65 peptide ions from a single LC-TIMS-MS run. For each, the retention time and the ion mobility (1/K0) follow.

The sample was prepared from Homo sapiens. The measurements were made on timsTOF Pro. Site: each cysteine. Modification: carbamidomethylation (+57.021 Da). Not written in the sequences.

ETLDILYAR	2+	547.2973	59.5	0.889
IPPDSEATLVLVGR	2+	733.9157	64.7	1.014
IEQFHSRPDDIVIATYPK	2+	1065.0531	51.5	1.229
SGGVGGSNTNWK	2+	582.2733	22.5	0.870
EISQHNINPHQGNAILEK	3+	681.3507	33.2	0.922
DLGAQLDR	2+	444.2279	34.5	0.791
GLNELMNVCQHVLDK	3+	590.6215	65.6	0.832
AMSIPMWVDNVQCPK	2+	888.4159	75.4	1.139
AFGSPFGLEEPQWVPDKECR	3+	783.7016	74.6	0.923
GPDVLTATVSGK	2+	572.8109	43.1	0.897
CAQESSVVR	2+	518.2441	15.4	0.840
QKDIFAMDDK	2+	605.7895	36.0	0.922
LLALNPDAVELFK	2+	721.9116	88.1	1.025
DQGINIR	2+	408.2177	28.5	0.786
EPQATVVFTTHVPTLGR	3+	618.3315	63.3	0.905
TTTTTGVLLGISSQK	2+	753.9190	54.3	1.108
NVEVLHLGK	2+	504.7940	37.2	0.860
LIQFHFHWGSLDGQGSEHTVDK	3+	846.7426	62.0	1.087
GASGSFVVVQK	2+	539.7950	35.4	0.896
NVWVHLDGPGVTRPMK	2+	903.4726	49.5	1.114
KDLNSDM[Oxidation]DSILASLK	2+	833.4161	55.7	1.064
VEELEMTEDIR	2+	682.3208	51.9	0.970
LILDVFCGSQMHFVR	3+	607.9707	81.0	0.901
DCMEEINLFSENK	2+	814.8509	68.8	1.063
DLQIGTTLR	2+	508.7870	50.6	0.862
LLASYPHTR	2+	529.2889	26.9	0.892
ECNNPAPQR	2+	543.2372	8.5	0.837
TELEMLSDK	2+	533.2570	43.8	0.868
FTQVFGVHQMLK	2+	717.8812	53.4	1.052
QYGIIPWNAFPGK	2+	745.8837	81.0	1.005
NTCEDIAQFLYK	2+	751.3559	69.8	1.014
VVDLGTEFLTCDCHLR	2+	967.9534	67.8	1.217
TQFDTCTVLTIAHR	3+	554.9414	56.3	0.872
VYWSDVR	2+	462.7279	39.4	0.837
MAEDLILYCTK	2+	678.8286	60.2	0.977
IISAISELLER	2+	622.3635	79.2	0.942
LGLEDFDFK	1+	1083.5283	45.9	1.340
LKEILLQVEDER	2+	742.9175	53.0	1.041
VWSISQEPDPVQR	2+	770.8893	53.8	1.030
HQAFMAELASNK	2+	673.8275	37.3	0.962
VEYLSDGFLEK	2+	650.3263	61.7	0.967
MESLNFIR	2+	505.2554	54.8	0.857
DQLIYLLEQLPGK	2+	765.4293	94.0	1.029
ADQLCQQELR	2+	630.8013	30.7	0.947
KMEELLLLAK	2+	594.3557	58.5	0.939
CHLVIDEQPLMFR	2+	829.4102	64.7	1.101
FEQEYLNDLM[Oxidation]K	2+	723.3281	53.3	1.019
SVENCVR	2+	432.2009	12.8	0.770
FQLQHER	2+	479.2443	18.6	0.844
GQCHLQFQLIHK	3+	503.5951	39.5	0.783
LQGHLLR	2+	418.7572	20.0	0.823
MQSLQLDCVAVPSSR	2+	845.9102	60.0	1.074
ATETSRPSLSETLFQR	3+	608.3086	49.7	0.837
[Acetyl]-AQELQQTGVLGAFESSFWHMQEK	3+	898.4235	70.8	1.005
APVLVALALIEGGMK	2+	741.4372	103.6	1.018
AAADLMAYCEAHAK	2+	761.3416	38.6	1.069
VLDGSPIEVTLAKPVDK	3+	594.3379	60.1	0.920
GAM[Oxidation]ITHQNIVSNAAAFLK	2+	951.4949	62.2	1.192
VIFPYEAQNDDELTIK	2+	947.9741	71.5	1.164
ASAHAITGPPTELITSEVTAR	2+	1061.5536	62.0	1.215
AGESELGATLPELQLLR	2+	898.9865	88.5	1.114
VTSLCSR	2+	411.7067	14.5	0.769
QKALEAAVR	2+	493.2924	17.1	0.872
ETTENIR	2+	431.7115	10.5	0.794
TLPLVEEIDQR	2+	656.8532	65.7	0.972